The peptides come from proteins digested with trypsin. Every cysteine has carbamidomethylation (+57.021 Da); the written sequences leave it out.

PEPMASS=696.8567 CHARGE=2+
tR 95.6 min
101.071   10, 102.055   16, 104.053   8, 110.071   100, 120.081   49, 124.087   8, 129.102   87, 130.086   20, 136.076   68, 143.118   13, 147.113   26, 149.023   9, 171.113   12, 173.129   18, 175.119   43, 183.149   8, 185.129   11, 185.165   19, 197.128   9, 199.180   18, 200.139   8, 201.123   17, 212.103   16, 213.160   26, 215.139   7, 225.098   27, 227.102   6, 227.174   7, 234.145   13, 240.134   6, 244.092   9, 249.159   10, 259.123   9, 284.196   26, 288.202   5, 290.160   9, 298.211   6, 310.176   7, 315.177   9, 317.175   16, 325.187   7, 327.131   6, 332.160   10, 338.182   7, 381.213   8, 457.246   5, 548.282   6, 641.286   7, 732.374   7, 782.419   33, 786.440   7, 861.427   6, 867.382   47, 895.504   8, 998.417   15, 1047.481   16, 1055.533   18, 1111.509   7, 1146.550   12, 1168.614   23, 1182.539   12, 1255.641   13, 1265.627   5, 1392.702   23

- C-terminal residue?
  Arginine, i.e. R.

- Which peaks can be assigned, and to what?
  175.119 → y1 +R
782.419 → y6
895.504 → y7 +I
1168.614 → y9 +IC
1255.641 → y10 +S
225.098 → b2 +HS
338.182 → b3 +I
1055.533 → b9
1392.702 → precursor
332.160 → int PAY
110.071 → H immonium
136.076 → Y immonium

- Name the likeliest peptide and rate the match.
  HSICIPAYLYR
Confidence: 0.99
Competing matches: none

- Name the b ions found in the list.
  b2, b3 and b9.

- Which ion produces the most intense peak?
  The m/z 110.071 peak is H immonium, meaning the immonium ion of histidine.

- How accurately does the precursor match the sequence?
  The expected m/z is 696.8583, making the error -2.3 ppm.